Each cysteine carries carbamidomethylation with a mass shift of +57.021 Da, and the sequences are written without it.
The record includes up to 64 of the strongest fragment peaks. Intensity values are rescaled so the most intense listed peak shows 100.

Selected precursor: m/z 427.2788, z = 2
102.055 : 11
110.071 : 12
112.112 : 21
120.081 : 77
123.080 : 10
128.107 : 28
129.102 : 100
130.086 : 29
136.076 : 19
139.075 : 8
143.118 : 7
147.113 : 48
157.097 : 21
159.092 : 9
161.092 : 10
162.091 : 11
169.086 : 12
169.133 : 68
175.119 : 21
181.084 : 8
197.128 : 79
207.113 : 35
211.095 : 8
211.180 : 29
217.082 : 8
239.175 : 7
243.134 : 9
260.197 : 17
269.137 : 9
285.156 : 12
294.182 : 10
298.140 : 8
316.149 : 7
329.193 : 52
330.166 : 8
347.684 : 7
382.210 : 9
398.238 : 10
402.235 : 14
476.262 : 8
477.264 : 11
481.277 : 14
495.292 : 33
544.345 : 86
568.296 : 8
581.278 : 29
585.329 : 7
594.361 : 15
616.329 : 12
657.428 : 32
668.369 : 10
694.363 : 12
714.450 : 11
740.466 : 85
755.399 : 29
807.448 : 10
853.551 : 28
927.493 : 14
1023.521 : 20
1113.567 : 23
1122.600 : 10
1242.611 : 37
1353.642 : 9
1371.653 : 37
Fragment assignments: a_1 at 112.112 | y_1-H2O at 129.102 | y_1-NH3 at 130.086 | y_1 at 147.113 | a_2 at 169.133 | b_2 at 197.128 | y_2 at 260.197 | int. GQV at 285.156 | int. IGQV at 398.238 | b_5 at 495.292 | y_5 at 544.345 | b_6 at 594.361 | y_6 at 657.428 | y_7 at 714.450 | precursor at 853.551
Suggested sequence: (+26)-LGIGQVIK
Assignment confidence: 80%
Other possibilities: -
Measured neutral mass: 852.543 Da

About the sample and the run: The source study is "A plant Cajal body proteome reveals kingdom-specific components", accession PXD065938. Derived from Nicotiana benthamiana. Experimental condition: material: leaf nuclear fractions and isolated Cajal bodies; extract: fluorescence-activated sorted nuclei and particles, crosslink reversed; method: label-free, Orbitrap Exploris 480, top20 HCD; pooled peak list. Proteins were digested with trypsin. Where isotope peaks gave a fragment's charge, it was converted to its singly charged m/z.